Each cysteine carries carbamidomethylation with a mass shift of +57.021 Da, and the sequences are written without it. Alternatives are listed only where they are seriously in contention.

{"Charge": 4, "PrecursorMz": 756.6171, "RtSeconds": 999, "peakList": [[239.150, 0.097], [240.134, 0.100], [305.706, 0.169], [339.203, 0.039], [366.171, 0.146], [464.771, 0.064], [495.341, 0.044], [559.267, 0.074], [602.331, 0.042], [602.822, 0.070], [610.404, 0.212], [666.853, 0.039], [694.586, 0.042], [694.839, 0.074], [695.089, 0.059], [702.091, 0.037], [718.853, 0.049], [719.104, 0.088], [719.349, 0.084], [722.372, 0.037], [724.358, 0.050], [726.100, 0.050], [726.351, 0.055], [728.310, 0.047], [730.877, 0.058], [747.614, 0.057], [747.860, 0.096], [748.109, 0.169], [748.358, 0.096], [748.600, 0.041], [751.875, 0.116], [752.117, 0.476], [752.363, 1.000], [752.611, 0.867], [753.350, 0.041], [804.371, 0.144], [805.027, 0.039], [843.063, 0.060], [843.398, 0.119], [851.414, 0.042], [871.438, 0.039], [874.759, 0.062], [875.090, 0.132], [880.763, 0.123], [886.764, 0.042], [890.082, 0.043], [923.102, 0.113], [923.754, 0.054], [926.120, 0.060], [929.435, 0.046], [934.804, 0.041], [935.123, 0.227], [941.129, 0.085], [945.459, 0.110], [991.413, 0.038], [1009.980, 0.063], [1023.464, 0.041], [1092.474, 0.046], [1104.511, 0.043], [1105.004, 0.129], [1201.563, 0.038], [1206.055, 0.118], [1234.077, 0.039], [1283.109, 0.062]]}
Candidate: QKVEKVKHEDQQQGEDEHQ[+0.9840]DKIYPS (prob. 75%)
Neutral mass: 3022.439 Da
Labelled peaks:
mz,ion
366.171,y3
722.372,y6
851.414,y7
559.267,y9++
1092.474,y18++
1206.055,y20++
804.371,y20+++
890.082,y22+++
923.102,y23+++
886.764,b22+++
941.129,b23+++
239.150,b2-H2O
240.134,b2-NH3
339.203,b3-NH3
602.331,b10-H2O++
602.822,b10-NH3++
666.853,b11-NH3++
730.877,b12-NH3++
945.459,b16-NH3++
1009.980,b17-NH3++
752.117,p-H2O++++
752.363,p-NH3++++
752.611,p-NH3++++ iso1

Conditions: Sample species: Homo sapiens. Recorded for this sample: material: breast milk. Fragmentation was done with HCD.